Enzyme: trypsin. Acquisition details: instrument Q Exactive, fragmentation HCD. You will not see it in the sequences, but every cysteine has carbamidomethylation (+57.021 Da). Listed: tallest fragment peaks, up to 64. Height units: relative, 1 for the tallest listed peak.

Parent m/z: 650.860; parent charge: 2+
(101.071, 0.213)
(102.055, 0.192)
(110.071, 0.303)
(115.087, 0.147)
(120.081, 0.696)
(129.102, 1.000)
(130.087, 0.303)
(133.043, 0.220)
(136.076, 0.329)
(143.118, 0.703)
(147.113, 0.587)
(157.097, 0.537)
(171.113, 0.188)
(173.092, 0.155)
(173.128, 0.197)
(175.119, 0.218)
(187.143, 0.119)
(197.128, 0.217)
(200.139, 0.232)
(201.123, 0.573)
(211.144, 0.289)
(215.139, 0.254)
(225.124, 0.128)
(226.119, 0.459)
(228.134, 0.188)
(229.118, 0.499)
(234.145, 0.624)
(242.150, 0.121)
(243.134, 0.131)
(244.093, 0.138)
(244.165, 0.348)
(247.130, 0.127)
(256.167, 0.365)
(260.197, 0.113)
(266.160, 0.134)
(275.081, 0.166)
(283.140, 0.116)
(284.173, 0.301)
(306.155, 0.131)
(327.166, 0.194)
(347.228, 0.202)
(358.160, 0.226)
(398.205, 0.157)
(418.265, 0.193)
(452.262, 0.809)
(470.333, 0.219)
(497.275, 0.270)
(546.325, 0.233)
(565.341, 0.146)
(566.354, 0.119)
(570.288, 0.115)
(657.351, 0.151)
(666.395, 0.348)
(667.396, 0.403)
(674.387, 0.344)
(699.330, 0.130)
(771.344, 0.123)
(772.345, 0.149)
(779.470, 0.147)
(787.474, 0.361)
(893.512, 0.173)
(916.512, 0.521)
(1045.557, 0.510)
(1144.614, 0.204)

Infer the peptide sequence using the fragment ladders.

For precursor m/z 650.860 and charge 2+: neutral mass 1299.705 Da.

y series, C-terminal end first, starting from the mass of water plus a proton (19.018):
y1 147.113: +128.095 = K
y2 234.145: +87.032 = S
y3 347.228: +113.083 = L/I
y4 418.265: +71.037 = A
y5 546.325: +128.060 = Q
y6 674.387: +128.062 = Q
y7 787.474: +113.087 = L/I
y8 916.512: +129.038 = E
y9 1045.557: +129.045 = tentatively E
y10 1144.614: +99.057 = V
Interval from the last y ion to the full peptide (MH+): 156.10 = a gap that could be R, or G + V

b series, read from the N-terminus, beginning at a proton (1.007):
b 157.097: +156.090 = a gap that could be R, or G + V
b 256.167: +99.070 = V

These steps get as far as <gap 156.090>V<gap 129.045>ELQQALSK, leaving the gaps open. Each L may be isoleucine.

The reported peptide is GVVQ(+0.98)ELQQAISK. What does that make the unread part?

GV weighs 156.090, for the gap of 156.090.
Q(+0.98) weighs 129.043, for the gap of 129.045.
Total: 1299.703 Da calculated, 1299.705 Da from the precursor.

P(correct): 0.99
Fragment matches:
147.113,y1
234.145,y2
347.228,y3
418.265,y4
546.325,y5
674.387,y6
787.474,y7
916.512,y8
1045.557,y9
1144.614,y10
157.097,b2
256.167,b3
130.087,y1-NH3
657.351,y6-NH3
129.102,a2
358.160,internal VQ(+0.98)E
101.071,imm(Q)
102.055,imm(E)